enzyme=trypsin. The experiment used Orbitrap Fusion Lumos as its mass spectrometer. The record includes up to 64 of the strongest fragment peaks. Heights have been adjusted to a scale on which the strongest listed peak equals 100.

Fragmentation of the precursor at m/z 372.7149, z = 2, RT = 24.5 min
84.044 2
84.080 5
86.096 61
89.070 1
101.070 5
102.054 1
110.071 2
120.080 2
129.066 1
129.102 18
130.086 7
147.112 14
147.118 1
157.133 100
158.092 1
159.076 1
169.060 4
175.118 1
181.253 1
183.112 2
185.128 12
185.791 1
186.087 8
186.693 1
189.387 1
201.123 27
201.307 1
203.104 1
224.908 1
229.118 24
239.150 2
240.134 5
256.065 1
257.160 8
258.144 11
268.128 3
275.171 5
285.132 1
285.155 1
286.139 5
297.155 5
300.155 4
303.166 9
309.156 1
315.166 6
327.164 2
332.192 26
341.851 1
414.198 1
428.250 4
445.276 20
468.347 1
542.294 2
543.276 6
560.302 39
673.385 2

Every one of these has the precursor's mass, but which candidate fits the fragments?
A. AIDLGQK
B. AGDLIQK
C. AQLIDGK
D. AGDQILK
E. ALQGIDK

Answer: A, AIDLGQK.

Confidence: very high, 99%
Ion assignments:
- y1 +K, 147.11
- y2 +Q, 275.17
- y3 +G, 332.19
- y4 +L, 445.28
- y5 +D, 560.30
- y6 +I, 673.39
- b2 +AI, 185.13
- b3 +D, 300.16
- y1-H2O, 129.10
- y1-NH3, 130.09
- y2-H2O, 257.16
- y2-NH3, 258.14
- y3-NH3, 315.17
- y4-NH3, 428.25
- y5-H2O, 542.29
- y5-NH3, 543.28
- a2, 157.13
- GQ-CO internal, 158.09
- GQ internal, 186.09
- ID-CO internal, 201.12
- ID internal, 229.12
- DLG internal, 286.14
- DLGQ internal, 414.20
- imm Q-NH3, 84.04
- imm K-NH3, 84.08
- imm L/I, 86.10
- imm Q, 101.07